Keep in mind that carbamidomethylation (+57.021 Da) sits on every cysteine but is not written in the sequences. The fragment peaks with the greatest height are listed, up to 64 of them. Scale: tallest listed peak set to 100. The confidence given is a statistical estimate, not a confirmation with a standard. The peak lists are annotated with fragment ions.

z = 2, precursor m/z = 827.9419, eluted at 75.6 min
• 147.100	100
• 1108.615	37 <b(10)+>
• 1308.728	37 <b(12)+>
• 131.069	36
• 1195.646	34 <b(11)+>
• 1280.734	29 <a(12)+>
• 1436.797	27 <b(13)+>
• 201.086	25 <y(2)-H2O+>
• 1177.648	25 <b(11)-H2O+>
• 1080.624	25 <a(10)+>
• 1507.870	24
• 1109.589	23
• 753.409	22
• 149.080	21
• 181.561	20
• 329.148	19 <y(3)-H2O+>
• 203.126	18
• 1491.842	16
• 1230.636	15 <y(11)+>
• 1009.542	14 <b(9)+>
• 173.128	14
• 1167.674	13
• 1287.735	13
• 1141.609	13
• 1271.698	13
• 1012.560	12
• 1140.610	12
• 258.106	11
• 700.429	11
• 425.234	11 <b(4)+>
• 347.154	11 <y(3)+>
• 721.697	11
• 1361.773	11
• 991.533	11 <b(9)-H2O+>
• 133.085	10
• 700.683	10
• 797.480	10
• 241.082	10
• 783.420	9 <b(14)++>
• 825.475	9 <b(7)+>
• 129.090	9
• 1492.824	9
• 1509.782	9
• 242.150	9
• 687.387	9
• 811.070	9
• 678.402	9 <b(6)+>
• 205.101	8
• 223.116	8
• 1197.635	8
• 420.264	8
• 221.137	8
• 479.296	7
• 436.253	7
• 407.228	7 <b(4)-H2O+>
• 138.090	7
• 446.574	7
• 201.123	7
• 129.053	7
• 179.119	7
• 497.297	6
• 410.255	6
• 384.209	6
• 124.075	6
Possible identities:
1. (-17.03)-QLSLPRFPSVSLQEA | 99%
Modifications: cyclisation to pyroglutamate on the N-terminus | Formula: C75H119N19O23 | Explained intensity: 36% | Bonds covered: 9 of 14 | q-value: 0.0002 | Order taken from the database: Q1-L4, P5-R6, P8-S9

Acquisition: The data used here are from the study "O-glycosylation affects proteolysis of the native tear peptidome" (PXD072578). The material is from Homo sapiens. The peptides were measured without protease digestion. Note that the data were acquired on Orbitrap Eclipse with HCD fragmentation.